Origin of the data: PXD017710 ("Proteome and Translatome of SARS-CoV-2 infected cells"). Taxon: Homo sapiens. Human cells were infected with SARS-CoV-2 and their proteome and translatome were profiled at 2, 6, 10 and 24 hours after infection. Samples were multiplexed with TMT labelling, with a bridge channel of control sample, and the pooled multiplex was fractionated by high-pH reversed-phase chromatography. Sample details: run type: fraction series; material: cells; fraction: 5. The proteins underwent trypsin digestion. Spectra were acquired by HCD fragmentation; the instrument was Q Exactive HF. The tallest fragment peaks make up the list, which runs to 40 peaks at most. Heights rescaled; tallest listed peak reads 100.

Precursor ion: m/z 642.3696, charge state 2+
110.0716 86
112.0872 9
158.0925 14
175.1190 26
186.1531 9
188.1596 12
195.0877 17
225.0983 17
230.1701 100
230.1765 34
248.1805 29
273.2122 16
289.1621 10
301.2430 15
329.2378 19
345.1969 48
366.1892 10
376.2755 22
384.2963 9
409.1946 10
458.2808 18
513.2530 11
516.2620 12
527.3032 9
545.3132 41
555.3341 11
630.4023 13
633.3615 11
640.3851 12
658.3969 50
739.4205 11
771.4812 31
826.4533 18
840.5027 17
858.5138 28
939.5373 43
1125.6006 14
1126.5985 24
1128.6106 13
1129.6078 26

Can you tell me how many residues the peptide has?
Residues: 10.

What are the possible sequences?
[TMT6plex]-DLSLLSHGGR (prob. 0.99)

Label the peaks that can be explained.
| m/z | ion |
|---|---|
| 110.0716 | imm(H) |
| 112.0872 | imm(R-NH3) |
| 158.0925 | y1-NH3 |
| 175.1190 | y1 |
| 195.0877 | int(HG) |
| 225.0983 | int(SH) |
| 230.1701 | cleaved tag |
| 289.1621 | y3 |
| 345.1969 | b1 |
| 409.1946 | y4-NH3 |
| 458.2808 | b2 |
| 513.2530 | y5 |
| 527.3032 | b3-H2O |
| 545.3132 | b3 |
| 630.4023 | a4 |
| 633.3615 | prec-H2O(2+) |
| 640.3851 | b4-H2O |
| 658.3969 | b4 |
| 739.4205 | y7 |
| 771.4812 | b5 |
| 826.4533 | y8 |
| 840.5027 | b6-H2O |
| 858.5138 | b6 |
| 939.5373 | y9 |

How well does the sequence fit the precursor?
Using the theoretical m/z of 642.3671, one obtains an error of +3.9 ppm.

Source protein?
Quinone oxidoreductase (CRYZ, Q08257), residues 233 to 242.

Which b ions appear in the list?
b1, b2, b3, b4, b5 and b6.